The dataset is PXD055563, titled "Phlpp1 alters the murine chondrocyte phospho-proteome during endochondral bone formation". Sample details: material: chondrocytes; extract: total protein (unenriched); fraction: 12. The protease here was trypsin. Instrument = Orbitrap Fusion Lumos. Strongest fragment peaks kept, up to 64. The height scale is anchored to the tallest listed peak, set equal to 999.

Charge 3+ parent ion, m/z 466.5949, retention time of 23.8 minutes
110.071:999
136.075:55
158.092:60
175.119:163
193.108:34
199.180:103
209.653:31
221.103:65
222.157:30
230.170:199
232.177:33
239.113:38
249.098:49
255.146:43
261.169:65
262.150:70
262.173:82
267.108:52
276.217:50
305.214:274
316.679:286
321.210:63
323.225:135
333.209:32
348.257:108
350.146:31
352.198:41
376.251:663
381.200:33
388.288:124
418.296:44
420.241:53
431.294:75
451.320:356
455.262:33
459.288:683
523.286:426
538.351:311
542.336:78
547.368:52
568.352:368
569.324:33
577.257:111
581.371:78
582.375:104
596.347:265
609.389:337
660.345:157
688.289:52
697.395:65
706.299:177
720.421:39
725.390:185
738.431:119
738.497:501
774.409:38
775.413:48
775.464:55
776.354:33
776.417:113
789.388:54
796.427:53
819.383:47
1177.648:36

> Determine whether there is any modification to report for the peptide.
Yes, the following: a TMTpro tag on the N-terminus, oxidation on M2 and a TMTpro tag on K7.

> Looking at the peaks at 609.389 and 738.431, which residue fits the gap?
Spacing 129.042 -> glutamate (E), residue mass 129.043.

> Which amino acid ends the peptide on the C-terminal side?
The residue is lysine (K).

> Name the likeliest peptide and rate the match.
#1 [+304.2071]-AM[+15.9949]HEASK[+304.2071] - 99%

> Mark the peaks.
110.071 = imm. H, 261.169 = y2-NH3++, 305.214 = intact tag, 348.257 = a1, 376.251 = b1, 451.320 = y1, 459.288 = b2-CH4SO, 523.286 = b2, 538.351 = y2, 596.347 = b3-CH4SO, 609.389 = y3, 660.345 = b3, 720.421 = y4-H2O, 725.390 = b4-CH4SO, 738.431 = y4, 789.388 = b4, 796.427 = b5-CH4SO